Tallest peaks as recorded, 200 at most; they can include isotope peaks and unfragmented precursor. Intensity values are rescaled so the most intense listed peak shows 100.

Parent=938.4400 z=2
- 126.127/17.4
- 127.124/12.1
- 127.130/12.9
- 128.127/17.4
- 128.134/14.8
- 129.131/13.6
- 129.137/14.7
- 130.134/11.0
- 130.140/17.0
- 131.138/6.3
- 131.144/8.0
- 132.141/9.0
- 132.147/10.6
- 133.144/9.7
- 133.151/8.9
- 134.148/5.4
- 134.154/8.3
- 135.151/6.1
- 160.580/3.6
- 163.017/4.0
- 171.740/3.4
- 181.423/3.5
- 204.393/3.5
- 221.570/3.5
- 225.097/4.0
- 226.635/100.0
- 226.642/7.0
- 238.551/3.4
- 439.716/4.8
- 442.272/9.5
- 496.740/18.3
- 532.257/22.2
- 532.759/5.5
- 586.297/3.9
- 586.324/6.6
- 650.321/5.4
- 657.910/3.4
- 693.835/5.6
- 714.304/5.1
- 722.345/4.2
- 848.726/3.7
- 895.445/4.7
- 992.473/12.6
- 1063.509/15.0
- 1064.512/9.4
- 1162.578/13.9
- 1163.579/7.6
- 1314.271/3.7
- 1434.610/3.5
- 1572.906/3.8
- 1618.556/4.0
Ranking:
  (tmtpro)-HGSYENAVHSGALDD, 0.99
Modified residues: a TMTpro tag on the N-terminus
Precursor mass error: -3.5 ppm
Bond coverage: 8 of 14
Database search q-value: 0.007
Protein: T-complex protein 1 subunit alpha (Tcp1, P11983)
Position in protein: 542-556
Protein's organism: Mus musculus
Labelled peaks: 126.127 tag reporter, 127.124 tag reporter, 127.130 tag reporter, 128.127 tag reporter, 128.134 tag reporter, 129.131 tag reporter, 129.137 tag reporter, 130.134 tag reporter, 130.140 tag reporter, 131.138 tag reporter, 131.144 tag reporter, 132.141 tag reporter, 132.147 tag reporter, 133.144 tag reporter, 133.151 tag reporter, 134.148 tag reporter, 134.154 tag reporter, 135.151 tag reporter, 442.272 b1, 532.257 b7^2, 532.759 b7^2 M+1, 586.324 b3, 650.321 b9^2, 693.835 b10^2, 714.304 y7, 722.345 b11^2, 992.473 b6, 1063.509 b7, 1064.512 b7 M+1, 1162.578 b8, 1163.579 b8 M+1, 1434.610 y14

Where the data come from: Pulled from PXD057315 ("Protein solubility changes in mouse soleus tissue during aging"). In terms of species, the sample is from Mus musculus. Sample details: run type: fraction series; material: soleus muscle; fraction: 30. The peptides come from proteins digested with trypsin. Acquisition: HCD on Orbitrap Exploris 480.